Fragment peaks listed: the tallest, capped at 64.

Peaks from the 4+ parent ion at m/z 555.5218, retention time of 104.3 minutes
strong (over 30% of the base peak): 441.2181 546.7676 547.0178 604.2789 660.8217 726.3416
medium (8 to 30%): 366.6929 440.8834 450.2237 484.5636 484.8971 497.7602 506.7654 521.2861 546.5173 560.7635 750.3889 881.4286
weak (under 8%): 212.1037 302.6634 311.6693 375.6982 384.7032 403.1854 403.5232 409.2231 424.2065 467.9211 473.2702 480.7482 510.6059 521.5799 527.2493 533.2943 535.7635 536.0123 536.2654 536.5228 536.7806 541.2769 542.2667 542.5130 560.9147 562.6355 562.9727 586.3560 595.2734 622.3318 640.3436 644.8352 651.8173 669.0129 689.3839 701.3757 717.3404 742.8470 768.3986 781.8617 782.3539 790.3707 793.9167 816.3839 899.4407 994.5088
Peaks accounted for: {"424.2065": "y7++", "480.7482": "y8++ +L", "560.7635": "y9++ +C[+57.0215]", "604.2789": "y10++ +S", "403.1854": "y10+++", "660.8217": "y11++ +L", "440.8834": "y11+++", "726.3416": "y12++ +M", "484.5636": "y12+++", "790.3707": "y13++ +Q", "527.2493": "y13+++", "640.3436": "b6", "768.3986": "b7 +Q", "384.7032": "b7++", "899.4407": "b8 +M", "450.2237": "b8++", "506.7654": "b9++ +L", "595.2734": "y10-H2O++", "651.8173": "y11-H2O++", "717.3404": "y12-H2O++", "781.8617": "y13-NH3++", "212.1037": "b4-NH3++", "521.2861": "b5-H2O", "622.3318": "b6-H2O", "311.6693": "b6-H2O++", "750.3889": "b7-H2O", "375.6982": "b7-H2O++", "881.4286": "b8-H2O", "441.2181": "b8-H2O++", "994.5088": "b9-H2O", "497.7602": "b9-H2O++", "541.2769": "b10-H2O++", "403.5232": "y10+++ isotope", "484.8971": "y12+++ isotope"}
Putative peptide: EGRPVTQMLSC[+57.0215]LQSHPEHI
Confidence: 90%
Mods: carbamidomethylation on C11 | Monoisotopic mass: 2218.0623 Da | Explained intensity: 72% | Taxon: Mus musculus | Cleavage: one end was not made by the enzyme | Order not shown by the fragments: E1-T6, Q13-I19

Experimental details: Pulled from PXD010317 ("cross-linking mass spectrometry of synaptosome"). Species of origin: Mus musculus. Recorded for this sample: run type: fraction series; strain: C57BL/6; material: hippocampus; extract: synaptosome fraction; treatment: DSSO cross-linking; fraction: SCX fraction 18. Proteins were cut into peptides with trypsin. Instrument = LTQ Orbitrap Elite; fragmentation = CID.